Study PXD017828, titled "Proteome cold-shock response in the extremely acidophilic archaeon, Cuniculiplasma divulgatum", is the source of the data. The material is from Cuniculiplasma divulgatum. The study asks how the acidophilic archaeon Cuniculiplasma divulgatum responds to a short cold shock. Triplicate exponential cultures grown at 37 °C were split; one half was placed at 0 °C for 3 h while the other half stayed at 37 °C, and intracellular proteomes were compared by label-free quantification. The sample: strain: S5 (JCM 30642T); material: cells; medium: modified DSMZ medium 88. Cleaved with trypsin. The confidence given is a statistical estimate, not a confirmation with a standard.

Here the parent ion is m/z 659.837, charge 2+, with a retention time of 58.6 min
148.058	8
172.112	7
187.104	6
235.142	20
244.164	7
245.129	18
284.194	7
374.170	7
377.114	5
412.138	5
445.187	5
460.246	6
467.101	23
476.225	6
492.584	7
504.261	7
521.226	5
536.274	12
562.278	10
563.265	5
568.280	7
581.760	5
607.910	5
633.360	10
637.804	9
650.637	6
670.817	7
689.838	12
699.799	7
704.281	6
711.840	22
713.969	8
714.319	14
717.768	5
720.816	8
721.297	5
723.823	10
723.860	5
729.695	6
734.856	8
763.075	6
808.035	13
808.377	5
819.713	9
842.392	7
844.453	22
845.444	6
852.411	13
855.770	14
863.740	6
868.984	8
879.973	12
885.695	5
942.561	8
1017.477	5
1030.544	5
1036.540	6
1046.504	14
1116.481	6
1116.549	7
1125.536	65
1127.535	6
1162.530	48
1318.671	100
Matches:
1. M(ox)NDPVIFLEPK: 90%
Monoisotopic mass: 1317.6639 Da
Bonds covered: 3 of 10
Observed mass: 1317.659 Da
Labelled peaks: {"y2": 244.164, "y5": 633.360, "y8": 942.561, "b3": 377.114, "prec": 1318.671}